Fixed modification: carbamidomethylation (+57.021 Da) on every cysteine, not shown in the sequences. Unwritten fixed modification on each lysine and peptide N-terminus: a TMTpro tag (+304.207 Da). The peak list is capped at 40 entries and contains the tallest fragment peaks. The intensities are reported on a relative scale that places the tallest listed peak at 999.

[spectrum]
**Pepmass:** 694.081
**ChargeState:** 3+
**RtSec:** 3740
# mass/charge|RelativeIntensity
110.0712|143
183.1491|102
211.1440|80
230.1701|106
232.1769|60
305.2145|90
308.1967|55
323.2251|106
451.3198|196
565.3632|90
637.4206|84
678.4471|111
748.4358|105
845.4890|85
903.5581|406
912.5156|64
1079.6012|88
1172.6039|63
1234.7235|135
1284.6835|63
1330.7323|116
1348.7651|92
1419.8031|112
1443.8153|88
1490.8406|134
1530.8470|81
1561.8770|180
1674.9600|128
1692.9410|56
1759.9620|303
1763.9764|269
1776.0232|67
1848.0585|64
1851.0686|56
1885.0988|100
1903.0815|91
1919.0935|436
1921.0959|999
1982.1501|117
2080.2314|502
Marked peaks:
* 451.3198 = y1 +K
* 637.4206 = y3 +SV
* 1330.7323 = b6
* 1443.8153 = b7 +L
* 1530.8470 = b8 +S
* 2080.2314 = parent
* 305.2145 = tag ion
Putative peptide: GFMKEELSVK
ID confidence: 0.90
Modified residues: only the fixed ones
Chemical formula: C76[13C]21H161N15[15N]6O25S
Theoretical neutral mass: 2079.2220 Da
Protein: Cystathionine beta-synthase (Cbs, P32232)
Location: 392-401
Taxon: Rattus norvegicus
Stretches of unproven order: G1-E6

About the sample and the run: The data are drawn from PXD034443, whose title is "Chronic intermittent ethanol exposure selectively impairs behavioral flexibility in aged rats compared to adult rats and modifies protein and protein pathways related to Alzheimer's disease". Origin (species): Rattus norvegicus. Experimental condition: material: hippocampus; time: aged (70 weeks old at start); tmt mix: ethanol gavage and water gavage rats; fraction: 13. Digestion protease: trypsin. The measurements were made on Q Exactive HF.